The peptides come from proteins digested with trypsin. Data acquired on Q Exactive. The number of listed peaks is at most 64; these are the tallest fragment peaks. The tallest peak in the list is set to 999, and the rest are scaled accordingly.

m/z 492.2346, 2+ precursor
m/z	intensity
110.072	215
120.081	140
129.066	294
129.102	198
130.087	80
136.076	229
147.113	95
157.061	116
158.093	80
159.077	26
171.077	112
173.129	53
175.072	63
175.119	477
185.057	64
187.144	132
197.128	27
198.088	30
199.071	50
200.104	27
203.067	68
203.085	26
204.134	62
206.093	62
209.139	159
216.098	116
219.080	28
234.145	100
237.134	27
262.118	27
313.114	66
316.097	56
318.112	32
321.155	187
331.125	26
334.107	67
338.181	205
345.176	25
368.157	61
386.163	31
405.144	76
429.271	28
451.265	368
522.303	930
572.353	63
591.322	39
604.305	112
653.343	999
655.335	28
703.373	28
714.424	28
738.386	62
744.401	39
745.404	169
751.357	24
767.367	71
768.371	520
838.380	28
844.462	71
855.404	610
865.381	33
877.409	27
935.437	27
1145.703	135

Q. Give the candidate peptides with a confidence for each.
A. GASDMAIYR
Confidence: 0.99

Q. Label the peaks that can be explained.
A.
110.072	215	n/a
120.081	140	n/a
129.066	294	b2
129.102	198	n/a
130.087	80	n/a
136.076	229	Y immonium
147.113	95	n/a
157.061	116	n/a
158.093	80	y1-NH3
159.077	26	internal AS
171.077	112	n/a
173.129	53	n/a
175.072	63	internal SD-CO
175.119	477	y1
185.057	64	internal SD-H2O
187.144	132	n/a
197.128	27	n/a
198.088	30	b3-H2O
199.071	50	n/a
200.104	27	n/a
203.067	68	internal SD
203.085	26	internal MA
204.134	62	n/a
206.093	62	n/a
209.139	159	n/a
216.098	116	b3
219.080	28	n/a
234.145	100	n/a
237.134	27	n/a
262.118	27	n/a
313.114	66	b4-H2O
316.097	56	internal SDM-H2O
318.112	32	internal DMA
321.155	187	y2-NH3
331.125	26	b4
334.107	67	internal SDM
338.181	205	y2
345.176	25	n/a
368.157	61	n/a
386.163	31	n/a
405.144	76	internal ASDM
429.271	28	n/a
451.265	368	y3
522.303	930	y4
572.353	63	n/a
591.322	39	n/a
604.305	112	n/a
653.343	999	y5
655.335	28	n/a
703.373	28	n/a
714.424	28	n/a
738.386	62	n/a
744.401	39	n/a
745.404	169	n/a
751.357	24	n/a
767.367	71	n/a
768.371	520	y6
838.380	28	y7-NH3
844.462	71	n/a
855.404	610	y7
865.381	33	n/a
877.409	27	n/a
935.437	27	n/a
1145.703	135	n/a

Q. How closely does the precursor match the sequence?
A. theoretical_mz=492.2344; error=+0.4 ppm.

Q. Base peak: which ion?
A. The ion observed at m/z 653.343 is y5. It represents the last 5 residues (MAIYR), charge 1+.

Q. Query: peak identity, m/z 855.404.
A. The peak at m/z 855.404 is assigned to y7, which represents the last 7 residues (SDMAIYR), charge 1+.

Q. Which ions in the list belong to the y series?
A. y1, y2, y3, y4, y5, y6 and y7.